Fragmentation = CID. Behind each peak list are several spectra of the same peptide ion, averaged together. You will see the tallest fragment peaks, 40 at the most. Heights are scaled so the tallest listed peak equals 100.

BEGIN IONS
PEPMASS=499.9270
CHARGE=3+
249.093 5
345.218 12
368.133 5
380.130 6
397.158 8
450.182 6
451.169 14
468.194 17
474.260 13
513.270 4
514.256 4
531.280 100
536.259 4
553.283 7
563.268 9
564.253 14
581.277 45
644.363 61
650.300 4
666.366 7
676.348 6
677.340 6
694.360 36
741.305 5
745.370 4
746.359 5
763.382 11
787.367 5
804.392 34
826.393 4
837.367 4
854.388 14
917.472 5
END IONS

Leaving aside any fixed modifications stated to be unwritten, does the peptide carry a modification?
Yes, list carbamidomethylation on C7.

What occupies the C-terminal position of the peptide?
Arginine [R].

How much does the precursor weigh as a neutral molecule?
It comes to 1496.759 Da, via (m/z − 1.00728) × 3.

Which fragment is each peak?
{"b2-NH3": 249.093, "y3": 345.218, "b3-NH3": 380.130, "b3": 397.158, "b4-H2O": 450.182, "b4-NH3": 451.169, "b4": 468.194, "y4": 474.260, "y5-H2O": 513.270, "y5-NH3": 514.256, "y5": 531.280, "a5": 553.283, "b5-H2O": 563.268, "b5-NH3": 564.253, "b5": 581.277, "y6": 644.363, "a6": 666.366, "b6-H2O": 676.348, "b6-NH3": 677.340, "b6": 694.360, "y7-NH3": 787.367, "y7": 804.392, "a7": 826.393, "b7-NH3": 837.367, "b7": 854.388, "y8": 917.472}

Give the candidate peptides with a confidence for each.
QHMALLC(cam)LGEIGR, probability 99%

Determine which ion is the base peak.
The ion y5 gives the peak at m/z 531.280; it corresponds to the last 5 residues (GEIGR), charge 1+.

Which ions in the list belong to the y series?
y3, y4, y5, y6, y7 and y8.

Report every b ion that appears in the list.
b3, b4, b5, b6 and b7.